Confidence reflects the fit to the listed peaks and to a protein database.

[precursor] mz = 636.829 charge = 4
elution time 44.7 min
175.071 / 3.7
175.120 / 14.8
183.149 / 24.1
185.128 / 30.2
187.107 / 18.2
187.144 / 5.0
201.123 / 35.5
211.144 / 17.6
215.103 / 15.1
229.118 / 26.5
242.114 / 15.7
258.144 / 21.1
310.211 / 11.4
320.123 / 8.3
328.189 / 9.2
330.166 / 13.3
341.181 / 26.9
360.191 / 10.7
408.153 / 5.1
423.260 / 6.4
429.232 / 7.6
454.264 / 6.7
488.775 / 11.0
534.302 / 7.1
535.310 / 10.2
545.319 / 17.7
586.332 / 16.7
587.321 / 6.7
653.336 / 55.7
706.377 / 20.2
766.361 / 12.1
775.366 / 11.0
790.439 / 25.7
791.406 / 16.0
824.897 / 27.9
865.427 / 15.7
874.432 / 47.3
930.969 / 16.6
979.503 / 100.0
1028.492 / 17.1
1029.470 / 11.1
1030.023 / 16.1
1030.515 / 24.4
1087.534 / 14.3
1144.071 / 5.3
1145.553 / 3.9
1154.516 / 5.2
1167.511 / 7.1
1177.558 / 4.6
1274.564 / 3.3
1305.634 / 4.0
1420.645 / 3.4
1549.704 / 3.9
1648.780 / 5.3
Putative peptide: SAVDLTPIVVEDKEEKKEEEEK
Estimated confidence: good
Explained intensity: 61%
Cleavages seen: 9 of 21
From protein: Chromodomain-helicase-DNA-binding protein 4 (Chd4, Q6PDQ2)
Location: 1651-1672
Organism: Mus musculus
Observed mass: 2543.287 Da
Fragment annotation: 183.149 -> int(PI-CO), 187.107 -> int(VD-CO), 201.123 -> int(DL-CO), 211.144 -> int(PI), 215.103 -> int(VD), 229.118 -> int(DL), 258.144 -> b(3), 310.211 -> int(PIV), 330.166 -> int(DLT), 429.232 -> int(VDLT), 653.336 -> y(10)²⁺, 766.361 -> y(12)-H2O²⁺, 775.366 -> y(12)²⁺, 824.897 -> y(13)²⁺, 865.427 -> y(14)-H2O²⁺, 874.432 -> y(14)²⁺, 930.969 -> y(15)²⁺, 979.503 -> y(16)²⁺, 1030.023 -> y(17)²⁺, 1030.515 -> y(8)-H2O, 1144.071 -> y(19)²⁺, 1177.558 -> y(9), 1305.634 -> y(10), 1549.704 -> y(12), 1648.780 -> y(13)

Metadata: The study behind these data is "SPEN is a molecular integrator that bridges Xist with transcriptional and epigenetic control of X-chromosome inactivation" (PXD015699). organism=Mus musculus. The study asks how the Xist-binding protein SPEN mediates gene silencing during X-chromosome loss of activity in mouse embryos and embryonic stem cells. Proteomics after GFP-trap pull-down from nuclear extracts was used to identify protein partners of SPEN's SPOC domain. Recorded for this sample: material: nuclear extract; extract: GFP-trap immunoprecipitate. The protease here was trypsin. Mass spectrometer: Q Exactive HF-X. Fragmentation method: HCD.